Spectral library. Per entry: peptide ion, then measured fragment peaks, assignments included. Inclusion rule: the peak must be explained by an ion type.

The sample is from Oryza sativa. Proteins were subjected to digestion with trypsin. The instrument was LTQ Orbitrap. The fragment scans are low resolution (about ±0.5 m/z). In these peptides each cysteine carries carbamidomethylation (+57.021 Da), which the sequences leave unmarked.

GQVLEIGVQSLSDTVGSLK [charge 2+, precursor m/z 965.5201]
1290.67 1000 "y13"
1006.52 873 "y10"
806.45 862 "y8"
527.24 373 "b5"
796.35 367 "b8"
1233.37 330 "y12"
919.38 315 "y9"
347.34 312 "y3"
1011.35 307 "b10"
719.45 275 "y7"
1326.52 263 "b13"
1124.39 240 "b11"
1526.57 230 "b15"
Probability correct: 99%

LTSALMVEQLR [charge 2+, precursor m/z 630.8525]
775.43 1000 "y6"
545.32 815 "y4"
644.45 662 "y5"
416.30 320 "y3"
514.90 308 "y9-H2O 2+"
888.54 304 "y7"
1046.64 295 "y9"
716.26 281 "b7"
617.27 278 "b6"
486.22 211 "b5"
698.28 206 "b7-H2O"
599.26 197 "b6-H2O"
468.35 188 "b5-H2O"
1086.61 179 "b10"
845.34 163 "b8"
973.32 145 "b9"
288.30 138 "y2"
621.76 119 "p-H2O 2+"
827.32 93 "b8-H2O"
959.58 85 "y8"
458.33 61 "a5"
523.83 60 "y9 2+"
355.16 57 "b4-H2O"
215.03 47 "b2"
776.55 45 "y6 isotope"
373.31 37 "b4"
600.17 27 "b6-H2O isotope"
528.34 25 "y4-NH3"
Probability correct: 99%